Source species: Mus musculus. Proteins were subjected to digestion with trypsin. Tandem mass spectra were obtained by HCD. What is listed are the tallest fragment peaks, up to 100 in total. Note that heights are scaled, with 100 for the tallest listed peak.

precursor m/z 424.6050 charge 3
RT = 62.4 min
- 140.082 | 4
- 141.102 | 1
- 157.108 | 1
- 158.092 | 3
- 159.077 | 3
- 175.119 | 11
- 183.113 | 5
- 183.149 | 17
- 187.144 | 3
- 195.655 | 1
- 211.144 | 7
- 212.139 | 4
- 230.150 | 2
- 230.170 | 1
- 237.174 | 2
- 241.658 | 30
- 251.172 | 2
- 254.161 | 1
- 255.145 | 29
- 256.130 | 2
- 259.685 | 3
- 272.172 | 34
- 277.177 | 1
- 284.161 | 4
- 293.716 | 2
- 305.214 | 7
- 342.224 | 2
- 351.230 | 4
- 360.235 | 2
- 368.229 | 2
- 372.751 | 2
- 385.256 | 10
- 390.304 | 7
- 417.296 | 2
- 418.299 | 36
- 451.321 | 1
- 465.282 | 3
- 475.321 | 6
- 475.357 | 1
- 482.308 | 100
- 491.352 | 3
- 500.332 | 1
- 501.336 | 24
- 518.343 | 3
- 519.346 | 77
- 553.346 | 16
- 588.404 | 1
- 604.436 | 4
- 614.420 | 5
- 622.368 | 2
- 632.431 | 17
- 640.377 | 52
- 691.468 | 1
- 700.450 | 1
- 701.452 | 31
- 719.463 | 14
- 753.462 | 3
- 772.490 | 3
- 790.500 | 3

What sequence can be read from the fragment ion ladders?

The precursor m/z of 424.6050 at charge 3+ translates to a neutral mass of 1270.793 Da.

Here is the y series, read from the C-terminus and starting from water plus a proton (19.018):
y1 175.119: +156.101 = R
y2 272.172: +97.053 = P
y3 385.256: +113.084 = L/I
y4 482.308: +97.052 = P
y5 553.346: +71.038 = A
y6 640.377: +87.031 = S
y7 753.462: +113.085 = L/I
Gap from the last y ion to MH+: 518.34 = a gap consistent with L/I + T, after taking off the terminal +304.21

b ions: N-terminus first, starting mass one proton (1.007):
b1 418.299: +417.292 = L/I with the terminal +304.21
b2 519.346: +101.047 = T
b3 632.431: +113.085 = L/I
b4 719.463: +87.032 = S
b5 790.500: +71.037 = A

The match is [TMTpro]-LTISAPLPR (calculated mass 1270.793 Da). The steps do not tell L from I, so the letters chosen there are not shown by the ladders.

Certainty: confident
Ions assigned:
175.119	y1
272.172	y2
385.256	y3
482.308	y4
241.658	y4++
553.346	y5
277.177	y5++
640.377	y6
753.462	y7
418.299	b1
519.346	b2
632.431	b3
719.463	b4
790.500	b5
157.108	y1-H2O
158.092	y1-NH3
254.161	y2-H2O
255.145	y2-NH3
368.229	y3-NH3
465.282	y4-NH3
622.368	y6-H2O
501.336	b2-H2O
614.420	b3-H2O
701.452	b4-H2O
772.490	b5-H2O
390.304	a1
491.352	a2
604.436	a3
691.468	a4
159.077	int. SA
183.149	int. PL-CO
211.144	int. PL
256.130	int. SAP
305.214	intact tag